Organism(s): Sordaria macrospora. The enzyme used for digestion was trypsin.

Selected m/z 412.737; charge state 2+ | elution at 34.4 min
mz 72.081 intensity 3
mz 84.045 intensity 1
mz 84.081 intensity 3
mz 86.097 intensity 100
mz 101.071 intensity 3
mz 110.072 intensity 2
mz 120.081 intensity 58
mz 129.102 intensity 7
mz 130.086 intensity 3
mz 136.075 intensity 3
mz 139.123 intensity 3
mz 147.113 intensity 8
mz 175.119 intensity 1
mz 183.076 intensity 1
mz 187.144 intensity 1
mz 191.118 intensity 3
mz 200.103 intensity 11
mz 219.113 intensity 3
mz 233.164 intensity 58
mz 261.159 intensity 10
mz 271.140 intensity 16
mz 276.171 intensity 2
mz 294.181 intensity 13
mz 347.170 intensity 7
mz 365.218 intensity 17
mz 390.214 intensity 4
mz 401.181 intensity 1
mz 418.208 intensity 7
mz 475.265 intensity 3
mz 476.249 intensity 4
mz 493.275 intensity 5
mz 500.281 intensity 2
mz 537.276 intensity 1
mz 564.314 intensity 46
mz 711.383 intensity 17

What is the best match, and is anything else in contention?
LFAQAFK (0.99)

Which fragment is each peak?
84.045: imm Q-NH3
84.081: imm K-NH3
86.097: imm L/I
101.071: imm Q
120.081: imm F
129.102: y1-H2O
130.086: y1-NH3
147.113: y1
191.118: int(FA-CO)
200.103: int(AQ)
219.113: int(FA)
233.164: a2
261.159: b2
271.140: int(AQA)
276.171: y2-H2O
294.181: y2
347.170: int(FAQ)
365.218: y3
418.208: int(FAQA)
475.265: y4-H2O
476.249: y4-NH3
493.275: y4
564.314: y5
711.383: y6

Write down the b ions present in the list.
b2.

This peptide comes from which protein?
COP9 signalosome complex subunit 3 (SMACR_08382, A0A8S8ZQQ6), residues 297 to 303.

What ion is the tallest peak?
That's imm L/I at m/z 86.097, in other words the immonium ion of leucine or isoleucine.